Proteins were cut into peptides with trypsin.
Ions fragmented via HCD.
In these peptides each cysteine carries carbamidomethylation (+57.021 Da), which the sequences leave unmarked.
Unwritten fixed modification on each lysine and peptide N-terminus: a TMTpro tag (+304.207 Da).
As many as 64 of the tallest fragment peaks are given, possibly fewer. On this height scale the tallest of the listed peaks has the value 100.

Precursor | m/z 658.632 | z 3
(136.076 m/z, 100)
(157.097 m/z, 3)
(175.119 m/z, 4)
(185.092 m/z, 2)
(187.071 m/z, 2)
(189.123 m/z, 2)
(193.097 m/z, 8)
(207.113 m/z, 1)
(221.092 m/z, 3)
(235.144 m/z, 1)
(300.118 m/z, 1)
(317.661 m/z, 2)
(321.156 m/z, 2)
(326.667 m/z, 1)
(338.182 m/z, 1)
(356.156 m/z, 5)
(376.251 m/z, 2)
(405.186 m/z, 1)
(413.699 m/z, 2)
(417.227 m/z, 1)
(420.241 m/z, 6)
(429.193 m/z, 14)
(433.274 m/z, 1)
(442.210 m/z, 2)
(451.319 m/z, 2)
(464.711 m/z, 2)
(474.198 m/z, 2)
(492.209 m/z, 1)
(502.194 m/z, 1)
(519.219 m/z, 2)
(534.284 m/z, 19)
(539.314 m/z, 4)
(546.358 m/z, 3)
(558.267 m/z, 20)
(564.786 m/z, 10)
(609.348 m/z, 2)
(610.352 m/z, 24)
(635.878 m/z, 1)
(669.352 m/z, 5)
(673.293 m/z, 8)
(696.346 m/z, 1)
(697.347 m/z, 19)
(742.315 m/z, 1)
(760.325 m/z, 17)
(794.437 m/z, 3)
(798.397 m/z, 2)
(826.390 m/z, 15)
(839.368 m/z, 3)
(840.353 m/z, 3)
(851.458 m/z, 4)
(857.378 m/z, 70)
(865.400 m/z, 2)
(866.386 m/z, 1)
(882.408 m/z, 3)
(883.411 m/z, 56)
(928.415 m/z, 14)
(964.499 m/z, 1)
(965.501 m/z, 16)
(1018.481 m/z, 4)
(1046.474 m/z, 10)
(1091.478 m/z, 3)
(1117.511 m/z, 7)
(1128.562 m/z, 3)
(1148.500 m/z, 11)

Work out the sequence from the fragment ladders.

Precursor m/z 658.632, charge 3+, neutral mass 1972.874 Da.

y ladder, read from the C-terminal end, beginning with water plus a proton (19.018):
y1 175.119: +156.101 = R
y2 338.182: +163.063 = Y
y4 558.267: +220.085 = a gap that fits G + Y (order open)
y5 673.293: +115.026 = D
y6 760.325: +87.032 = S
y7 857.378: +97.053 = P
y8 928.415: +71.037 = A
y9 1091.478: +163.063 = Y
y10 1148.500: +57.022 = G
From the end of the y ladder to the whole peptide (MH+): 825.38 = an open gap

Series: b; read from: N-terminus; start: a proton (1.007):
b1 420.241: +419.234 = D with the terminal +304.21
b2 534.284: +114.043 = N
b3 697.347: +163.063 = Y
b4 826.390: +129.043 = E
b5 883.411: +57.021 = G
b6 1046.474: +163.063 = Y
b7 1117.511: +71.037 = A

Putting the steps together: DNYEGYAPSD{220.085}YR. This is not a full sequence.

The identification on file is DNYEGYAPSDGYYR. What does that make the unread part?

The gap of 220.085 is GY, calculated 220.085.
The whole peptide comes to 1972.876 Da, against 1972.874 measured.

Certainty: near certain, 99%
Fragment annotation: 175.12 y1 +R, 338.18 y2 +Y, 558.27 y4 +GY, 673.29 y5 +D, 760.33 y6 +S, 857.38 y7 +P, 429.19 y7 2+, 928.42 y8 +A, 464.71 y8 2+, 1091.48 y9 +Y, 1148.50 y10 +G, 420.24 b1 +D, 534.28 b2 +N, 697.35 b3 +Y, 826.39 b4 +E, 883.41 b5 +G, 1046.47 b6 +Y, 1117.51 b7 +A, 321.16 y2-NH3, 742.32 y6-H2O, 839.37 y7-H2O, 840.35 y7-NH3, 865.40 b5-H2O, 866.39 b5-NH3, 669.35 a3, 798.40 a4, 1018.48 a6, 157.10 int. PS-CO, 185.09 int. PS, 187.07 int. EG, 193.10 int. GY-CO, 221.09 int. GY, 300.12 int. PSD, 136.08 immonium Y